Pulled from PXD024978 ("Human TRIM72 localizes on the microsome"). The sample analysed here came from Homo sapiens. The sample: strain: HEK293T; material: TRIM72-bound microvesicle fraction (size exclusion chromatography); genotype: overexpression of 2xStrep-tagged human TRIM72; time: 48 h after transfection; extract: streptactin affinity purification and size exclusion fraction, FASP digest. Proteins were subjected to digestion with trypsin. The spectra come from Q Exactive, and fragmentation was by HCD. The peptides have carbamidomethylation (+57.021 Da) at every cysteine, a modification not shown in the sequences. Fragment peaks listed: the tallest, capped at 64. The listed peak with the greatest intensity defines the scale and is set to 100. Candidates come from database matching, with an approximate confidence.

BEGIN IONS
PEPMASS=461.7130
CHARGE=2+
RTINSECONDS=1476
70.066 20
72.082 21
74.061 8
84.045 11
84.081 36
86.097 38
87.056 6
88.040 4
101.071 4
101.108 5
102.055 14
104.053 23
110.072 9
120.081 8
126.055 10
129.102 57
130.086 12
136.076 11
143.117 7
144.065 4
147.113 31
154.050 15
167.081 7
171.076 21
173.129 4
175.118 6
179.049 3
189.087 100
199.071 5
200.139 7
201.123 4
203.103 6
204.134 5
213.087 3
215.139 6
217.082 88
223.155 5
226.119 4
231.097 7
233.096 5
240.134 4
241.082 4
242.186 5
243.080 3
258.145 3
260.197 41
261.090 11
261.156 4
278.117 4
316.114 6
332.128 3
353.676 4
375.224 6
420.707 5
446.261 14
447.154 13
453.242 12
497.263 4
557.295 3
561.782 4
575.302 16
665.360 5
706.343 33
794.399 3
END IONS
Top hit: SEMEADIK [99%]
Chemical formula: C37H63N9O16S
Precursor mass error: +0.1 ppm
Intensity explained: 69%
Precursor neutral mass: 921.411 Da
Annotation:
147.113	y1
260.197	y2
375.224	y3
446.261	y4
575.302	y5
706.343	y6
353.676	y6++
217.082	b2
129.102	y1-H2O
130.086	y1-NH3
242.186	y2-H2O
557.295	y5-H2O
199.071	b2-H2O
189.087	a2
233.096	internal EM-CO
243.080	internal EM-H2O
261.090	internal EM
316.114	internal EAD
332.128	internal MEA
447.154	internal MEAD
84.045	imm. E-H2O
84.081	imm. K-NH3
86.097	imm. L/I
88.040	imm. D
101.108	imm. K
102.055	imm. E
104.053	imm. M